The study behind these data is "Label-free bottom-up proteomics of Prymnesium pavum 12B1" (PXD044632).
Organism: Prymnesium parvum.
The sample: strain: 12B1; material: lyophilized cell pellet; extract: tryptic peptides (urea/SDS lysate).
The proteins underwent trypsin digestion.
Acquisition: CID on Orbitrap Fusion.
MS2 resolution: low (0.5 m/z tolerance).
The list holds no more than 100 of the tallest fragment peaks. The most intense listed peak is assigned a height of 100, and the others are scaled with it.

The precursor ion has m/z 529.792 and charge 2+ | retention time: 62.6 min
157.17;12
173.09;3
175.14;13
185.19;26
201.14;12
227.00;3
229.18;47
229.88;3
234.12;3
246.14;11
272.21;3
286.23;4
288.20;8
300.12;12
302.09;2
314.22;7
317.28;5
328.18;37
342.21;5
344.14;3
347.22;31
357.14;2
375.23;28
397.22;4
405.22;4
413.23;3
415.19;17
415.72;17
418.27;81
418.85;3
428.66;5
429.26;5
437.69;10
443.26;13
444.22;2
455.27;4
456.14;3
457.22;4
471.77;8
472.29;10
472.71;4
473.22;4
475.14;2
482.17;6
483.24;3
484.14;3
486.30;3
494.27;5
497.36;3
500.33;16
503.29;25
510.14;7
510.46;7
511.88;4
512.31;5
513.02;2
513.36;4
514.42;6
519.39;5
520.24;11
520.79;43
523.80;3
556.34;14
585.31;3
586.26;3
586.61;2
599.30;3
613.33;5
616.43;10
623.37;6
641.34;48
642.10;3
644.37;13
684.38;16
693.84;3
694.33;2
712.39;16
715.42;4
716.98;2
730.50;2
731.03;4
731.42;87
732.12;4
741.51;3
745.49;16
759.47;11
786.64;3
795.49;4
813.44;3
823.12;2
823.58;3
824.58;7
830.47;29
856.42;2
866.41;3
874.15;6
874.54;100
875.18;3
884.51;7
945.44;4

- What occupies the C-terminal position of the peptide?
  R = arginine.

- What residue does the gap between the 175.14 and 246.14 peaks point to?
  A difference of 71.00 is observed; it matches alanine (A), residue mass 71.04.

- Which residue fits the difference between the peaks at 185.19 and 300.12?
  The observed gap, 114.93, agrees with the residue mass of aspartate (D), 115.03.

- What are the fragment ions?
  {"175.14": "y1 +R", "246.14": "y2 +A", "347.22": "y3 +T", "418.27": "y4 +A", "644.37": "y6 +LI", "759.47": "y7 +D", "874.54": "y8 +D", "437.69": "y8²⁺", "945.44": "y9 +A", "185.19": "b2 +LA", "300.12": "b3 +D", "415.19": "b4 +D", "641.34": "b6 +LI", "712.39": "b7 +A", "813.44": "b8 +T", "884.51": "b9 +A", "229.18": "y2-NH3", "741.51": "y7-H2O", "397.22": "b4-H2O", "623.37": "b6-H2O", "694.33": "b7-H2O", "795.49": "b8-H2O", "866.41": "b9-H2O", "157.17": "a2", "272.21": "a3", "500.33": "a5", "684.38": "a7", "520.79": "precursor-H2O²⁺"}

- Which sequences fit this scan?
  LADDLIATAR - 0.99